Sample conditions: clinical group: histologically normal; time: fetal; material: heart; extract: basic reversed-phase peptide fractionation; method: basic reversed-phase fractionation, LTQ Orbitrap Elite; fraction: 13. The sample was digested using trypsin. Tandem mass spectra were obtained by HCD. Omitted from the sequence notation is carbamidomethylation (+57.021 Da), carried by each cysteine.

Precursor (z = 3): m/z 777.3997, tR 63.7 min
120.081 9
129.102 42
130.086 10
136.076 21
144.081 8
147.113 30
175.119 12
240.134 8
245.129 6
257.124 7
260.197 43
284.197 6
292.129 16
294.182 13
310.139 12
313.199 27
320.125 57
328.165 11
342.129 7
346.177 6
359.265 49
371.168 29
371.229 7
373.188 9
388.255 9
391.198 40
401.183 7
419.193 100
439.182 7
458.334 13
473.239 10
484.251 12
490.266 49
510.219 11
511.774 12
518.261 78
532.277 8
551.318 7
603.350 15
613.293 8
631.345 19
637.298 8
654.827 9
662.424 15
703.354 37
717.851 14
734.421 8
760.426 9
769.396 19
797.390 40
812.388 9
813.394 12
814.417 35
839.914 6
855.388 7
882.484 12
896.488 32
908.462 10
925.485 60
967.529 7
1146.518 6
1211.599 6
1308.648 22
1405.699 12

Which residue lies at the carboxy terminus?
Lysine, i.e. K.

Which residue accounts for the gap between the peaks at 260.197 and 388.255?
Taking the difference yields 128.058, in agreement with glutamine (Q), residue mass 128.059.

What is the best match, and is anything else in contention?
[Carbamyl]-LRPGSGGEKPPDEAPFTYQLK
Chance of being right: 99%

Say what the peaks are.
147.11 (y1), 260.20 (y2), 388.26 (y3), 551.32 (y4), 896.49 (y7), 967.53 (y8), 1211.60 (y10), 1308.65 (y11), 654.83 (y11^2), 1405.70 (y12), 703.35 (y12^2), 313.20 (b2), 797.39 (b8), 925.49 (b9), 511.77 (b10^2), 717.85 (b14^2), 839.91 (b16^2), 130.09 (y1-NH3), 371.23 (y3-NH3), 908.46 (b9-NH3), 129.10 (a1), 769.40 (a8), 310.14 (internal PPD), 328.17 (internal PFT-H2O), 342.13 (internal PDE), 346.18 (internal PFT), 439.18 (internal PPDE), 510.22 (internal PPDEA), 637.30 (internal PFTYQ), 120.08 (immonium F), 136.08 (immonium Y)

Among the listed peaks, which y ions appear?
y1, y2, y3, y4, y7, y8, y10, y11 and y12.

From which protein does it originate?
Titin (TTN, Q8WZ42), residues 12018 to 12038.

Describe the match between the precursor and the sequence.
The error is +3.0 ppm relative to the theoretical m/z of 777.3974.